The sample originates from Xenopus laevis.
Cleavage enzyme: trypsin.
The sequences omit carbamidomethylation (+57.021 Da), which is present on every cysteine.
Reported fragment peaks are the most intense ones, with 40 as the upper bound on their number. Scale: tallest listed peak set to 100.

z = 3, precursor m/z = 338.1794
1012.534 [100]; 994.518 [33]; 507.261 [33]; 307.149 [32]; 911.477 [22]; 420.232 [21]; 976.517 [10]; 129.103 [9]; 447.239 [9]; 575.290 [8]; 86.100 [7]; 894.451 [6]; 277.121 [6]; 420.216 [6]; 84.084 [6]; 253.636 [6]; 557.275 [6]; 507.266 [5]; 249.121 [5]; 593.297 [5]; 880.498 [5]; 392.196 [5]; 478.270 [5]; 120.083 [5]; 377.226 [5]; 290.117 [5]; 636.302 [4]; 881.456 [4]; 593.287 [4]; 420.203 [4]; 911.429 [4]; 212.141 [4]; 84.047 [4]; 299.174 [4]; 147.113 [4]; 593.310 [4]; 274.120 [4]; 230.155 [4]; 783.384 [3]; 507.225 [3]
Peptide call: TKFESLCK [secure]
Chemical formula: C44H73N11O14S
Calculated mass: 1011.5059 Da
Precursor error: +10.3 ppm
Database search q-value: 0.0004
Annotated peaks: 84.05 imm E-H2O | 84.08 imm K-NH3 | 86.10 imm L/I | 120.08 imm F | 129.10 y1-H2O | 147.11 y1 | 212.14 b2-H2O | 230.16 b2 | 253.64 b4²⁺ | 274.12 LC internal | 277.12 FE internal | 290.12 y2-NH3 | 307.15 y2 | 377.23 b3 | 392.20 y6²⁺ | 420.23 y3 | 447.24 y7-H2O²⁺ | 507.26 y4 | 575.29 b5-H2O | 593.30 b5 | 636.30 y5 | 783.38 y6 | 894.45 y7-NH3 | 911.48 y7 | 1012.53 parent